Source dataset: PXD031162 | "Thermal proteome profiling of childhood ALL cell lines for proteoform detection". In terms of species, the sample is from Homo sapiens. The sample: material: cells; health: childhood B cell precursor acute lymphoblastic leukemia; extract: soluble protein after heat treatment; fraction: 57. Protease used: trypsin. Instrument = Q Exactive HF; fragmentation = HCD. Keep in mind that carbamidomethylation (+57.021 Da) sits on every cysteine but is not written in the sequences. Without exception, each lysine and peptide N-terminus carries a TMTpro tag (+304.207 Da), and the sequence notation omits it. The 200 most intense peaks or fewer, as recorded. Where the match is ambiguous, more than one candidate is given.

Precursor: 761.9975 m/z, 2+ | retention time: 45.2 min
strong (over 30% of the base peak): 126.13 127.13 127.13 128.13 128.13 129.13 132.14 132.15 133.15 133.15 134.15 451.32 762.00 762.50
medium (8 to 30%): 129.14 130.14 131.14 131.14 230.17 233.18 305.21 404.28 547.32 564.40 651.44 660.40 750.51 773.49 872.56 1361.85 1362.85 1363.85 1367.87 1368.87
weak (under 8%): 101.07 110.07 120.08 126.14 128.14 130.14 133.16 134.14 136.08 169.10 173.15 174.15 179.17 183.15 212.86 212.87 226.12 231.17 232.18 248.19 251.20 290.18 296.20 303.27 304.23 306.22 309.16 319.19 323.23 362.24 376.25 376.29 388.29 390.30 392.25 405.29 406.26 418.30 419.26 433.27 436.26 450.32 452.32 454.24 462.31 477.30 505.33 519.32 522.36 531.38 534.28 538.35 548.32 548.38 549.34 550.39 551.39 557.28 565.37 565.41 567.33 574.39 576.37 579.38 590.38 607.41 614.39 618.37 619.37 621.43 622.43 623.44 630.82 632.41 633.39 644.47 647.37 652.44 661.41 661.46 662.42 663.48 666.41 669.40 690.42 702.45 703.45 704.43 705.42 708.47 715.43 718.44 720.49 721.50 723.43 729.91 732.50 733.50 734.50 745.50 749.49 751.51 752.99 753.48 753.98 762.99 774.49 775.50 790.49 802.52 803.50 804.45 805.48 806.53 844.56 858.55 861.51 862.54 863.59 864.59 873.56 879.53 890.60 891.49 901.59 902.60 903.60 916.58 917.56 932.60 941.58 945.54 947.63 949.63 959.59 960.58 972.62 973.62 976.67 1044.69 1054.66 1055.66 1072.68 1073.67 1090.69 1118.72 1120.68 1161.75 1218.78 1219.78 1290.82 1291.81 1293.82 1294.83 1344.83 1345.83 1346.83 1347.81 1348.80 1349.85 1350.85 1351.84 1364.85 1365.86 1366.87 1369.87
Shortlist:
1) GGQLLVSLK: 0.99
Modifications: only the fixed ones
Molecular formula: C57[13C]14H125N13[15N]4O18
Calculated mass: 1521.9740 Da
Precursor mass error: +4.3 ppm
Bonds covered: 8 of 8
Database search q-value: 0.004
Species: Homo sapiens
Precursor neutral mass: 1521.980 Da
Interpreted peaks:
- 101.07: imm. Q
- 126.13: reporter ion
- 126.14: reporter ion
- 127.13: reporter ion
- 127.13: reporter ion
- 128.13: reporter ion
- 128.13: reporter ion
- 128.14: reporter ion
- 129.13: reporter ion
- 129.14: reporter ion
- 130.14: reporter ion
- 130.14: reporter ion
- 131.14: reporter ion
- 131.14: reporter ion
- 132.14: reporter ion
- 132.15: reporter ion
- 133.15: reporter ion
- 133.15: reporter ion
- 133.16: reporter ion
- 134.14: reporter ion
- 134.15: reporter ion
- 305.21: tag ion
- 306.22: tag ion isotope
- 362.24: b1+
- 419.26: b2+
- 451.32: y1+
- 452.32: y1+ isotope
- 519.32: a3+
- 547.32: b3+
- 548.32: b3+ isotope
- 564.40: y2+
- 565.41: y2+ isotope
- 632.41: a4+
- 651.44: y3+
- 652.44: y3+ isotope
- 660.40: b4+
- 661.41: b4+ isotope
- 732.50: y4-H2O+
- 733.50: y4-H2O+ isotope
- 750.51: y4+
- 751.51: y4+ isotope
- 752.99: p-H2O++
- 753.48: p-NH3++
- 762.00: p++
- 762.50: p++ isotope
- 762.99: p++ 2nd isotope
- 773.49: b5+
- 774.49: b5+ isotope
- 844.56: a6+
- 863.59: y5+
- 864.59: y5+ isotope
- 872.56: b6+
- 873.56: b6+ isotope
- 941.58: b7-H2O+
- 959.59: b7+
- 976.67: y6+
- 1054.66: b8-H2O+
- 1055.66: b8-H2O+ isotope
- 1072.68: b8+
- 1161.75: y8+
Apparently also in the isolation window: VGLQVVAVK, 2+, precursor 761.01. Ions: y2+ 550.39, b3+ 574.39, y3+ 621.43, b4+ 702.45, y4+ 720.49, y6+ 947.63